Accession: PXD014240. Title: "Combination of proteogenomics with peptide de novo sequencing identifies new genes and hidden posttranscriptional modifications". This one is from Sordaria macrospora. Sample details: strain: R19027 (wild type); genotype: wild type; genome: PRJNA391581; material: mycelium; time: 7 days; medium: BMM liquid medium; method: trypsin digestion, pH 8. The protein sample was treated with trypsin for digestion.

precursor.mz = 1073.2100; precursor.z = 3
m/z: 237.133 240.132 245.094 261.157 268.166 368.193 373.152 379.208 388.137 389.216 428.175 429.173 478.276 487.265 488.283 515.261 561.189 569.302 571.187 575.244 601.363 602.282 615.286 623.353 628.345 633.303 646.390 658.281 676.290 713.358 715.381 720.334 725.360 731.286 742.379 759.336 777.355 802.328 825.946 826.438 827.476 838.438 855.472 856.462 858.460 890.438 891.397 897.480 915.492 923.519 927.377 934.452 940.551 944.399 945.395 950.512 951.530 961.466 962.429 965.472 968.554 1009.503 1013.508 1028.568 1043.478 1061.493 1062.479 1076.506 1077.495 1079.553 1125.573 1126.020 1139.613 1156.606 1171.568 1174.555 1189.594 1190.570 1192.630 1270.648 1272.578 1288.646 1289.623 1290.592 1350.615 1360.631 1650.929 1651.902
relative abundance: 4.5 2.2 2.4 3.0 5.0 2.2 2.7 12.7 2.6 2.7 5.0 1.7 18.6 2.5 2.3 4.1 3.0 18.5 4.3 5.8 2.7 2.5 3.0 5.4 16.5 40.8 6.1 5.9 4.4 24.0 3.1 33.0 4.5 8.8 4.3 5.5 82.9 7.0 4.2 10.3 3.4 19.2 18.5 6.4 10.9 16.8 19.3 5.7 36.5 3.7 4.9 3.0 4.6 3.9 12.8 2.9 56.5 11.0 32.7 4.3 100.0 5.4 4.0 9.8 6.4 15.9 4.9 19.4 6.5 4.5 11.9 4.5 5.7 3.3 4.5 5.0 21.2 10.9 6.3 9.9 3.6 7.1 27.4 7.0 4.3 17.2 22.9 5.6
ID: (pyro)-QKQFINLIPSENFTSQAVLDALGSPM(ox)QNK (99%)
Modifications: cyclisation to pyroglutamate on the N-terminus and oxidation on M26
Formula: C142H225N37O46S
Calculated monoisotopic mass: 3216.6125 Da
From protein: Serine hydroxymethyltransferase (SMACR_07643, A0A8S8ZYD5)
Measured neutral mass: 3216.608 Da
Peaks accounted for:
y_2	261.16
y_3	389.22
y_5	633.30
y_6	720.33
y_7	777.36
y_8	890.44
y_9	961.47
y_10	1076.51
y_11	1189.59
y_12	1288.65
b_2	240.13
b_3	368.19
b_4	515.26
b_5	628.35
b_6	742.38
b_7	855.47
b_8	968.55
y_5-CH4SO	569.30
y_7-CH4SO	713.36
y_7-H2O	759.34
y_8-CH4SO	826.44
y_9-CH4SO	897.48
y_11-H2O	1171.57
y_12-H2O	1270.65
b_6-NH3	725.36
b_7-NH3	838.44
b_8-NH3	951.53
a_4	487.27
a_7	827.48
internal PM(ox)	245.09
internal PM(ox)Q	373.15
internal PSEN	428.18
internal FINL	488.28
internal PSENF	575.24
internal PSENFT	676.29